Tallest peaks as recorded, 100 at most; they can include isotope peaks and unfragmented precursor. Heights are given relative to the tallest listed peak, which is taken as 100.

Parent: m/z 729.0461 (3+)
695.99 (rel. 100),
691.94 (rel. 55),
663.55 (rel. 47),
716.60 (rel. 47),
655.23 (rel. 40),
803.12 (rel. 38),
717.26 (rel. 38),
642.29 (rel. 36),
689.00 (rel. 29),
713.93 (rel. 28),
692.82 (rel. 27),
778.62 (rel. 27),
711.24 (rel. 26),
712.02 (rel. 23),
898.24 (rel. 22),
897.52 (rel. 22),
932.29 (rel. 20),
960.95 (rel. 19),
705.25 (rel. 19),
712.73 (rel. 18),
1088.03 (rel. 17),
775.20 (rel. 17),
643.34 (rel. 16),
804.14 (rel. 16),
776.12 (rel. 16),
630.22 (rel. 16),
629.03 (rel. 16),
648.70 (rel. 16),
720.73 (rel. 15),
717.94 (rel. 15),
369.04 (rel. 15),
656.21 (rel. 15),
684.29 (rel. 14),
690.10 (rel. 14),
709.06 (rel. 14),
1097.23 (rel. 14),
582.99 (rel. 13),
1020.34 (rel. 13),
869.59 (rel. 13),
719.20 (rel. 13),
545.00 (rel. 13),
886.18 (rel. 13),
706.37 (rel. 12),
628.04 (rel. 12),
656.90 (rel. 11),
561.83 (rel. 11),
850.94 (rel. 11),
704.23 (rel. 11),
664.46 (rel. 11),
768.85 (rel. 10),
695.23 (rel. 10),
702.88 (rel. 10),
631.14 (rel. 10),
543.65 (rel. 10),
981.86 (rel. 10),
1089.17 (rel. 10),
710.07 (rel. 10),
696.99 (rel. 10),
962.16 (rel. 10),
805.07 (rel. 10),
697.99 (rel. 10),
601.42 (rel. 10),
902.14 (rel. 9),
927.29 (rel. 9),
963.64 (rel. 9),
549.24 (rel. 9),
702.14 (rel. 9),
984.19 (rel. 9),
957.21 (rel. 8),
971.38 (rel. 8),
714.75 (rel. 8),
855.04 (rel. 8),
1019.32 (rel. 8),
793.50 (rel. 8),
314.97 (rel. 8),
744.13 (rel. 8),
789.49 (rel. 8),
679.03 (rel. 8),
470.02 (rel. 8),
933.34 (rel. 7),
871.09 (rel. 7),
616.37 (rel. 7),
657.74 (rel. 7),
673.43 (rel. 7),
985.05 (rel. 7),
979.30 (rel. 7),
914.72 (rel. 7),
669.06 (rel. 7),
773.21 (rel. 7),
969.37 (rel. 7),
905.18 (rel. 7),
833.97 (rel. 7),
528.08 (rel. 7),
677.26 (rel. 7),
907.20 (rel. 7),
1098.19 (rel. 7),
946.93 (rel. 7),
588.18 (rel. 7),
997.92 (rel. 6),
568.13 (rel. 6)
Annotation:
b5 528.08
b10++ 549.24
b11++ 642.29
y6 689.00
y6 isotope 690.10
b12++ 691.94
y7 803.12
y7 isotope 804.14
b15++ 855.04
b8 871.09
y8 902.14
b9 984.19
b10 1097.23
b10 isotope 1098.19
Putative peptide: MLAVLDNNILWVNPDC(+57.02)GLK
How sure: 90%
Molecular formula: C97H157N25O28S2 | Calculated monoisotopic mass: 2184.1071 Da | Precursor mass error: +4.3 ppm | Explained intensity: 17% | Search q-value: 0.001 | Measured neutral mass: 2184.116 Da | Residues whose order the peaks leave open: M1-L5, D6-N8, P14-D15, C16-K19

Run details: The digestion used trypsin. The fragmentation method was CID. Fragment m/z values are accurate only to about 0.5.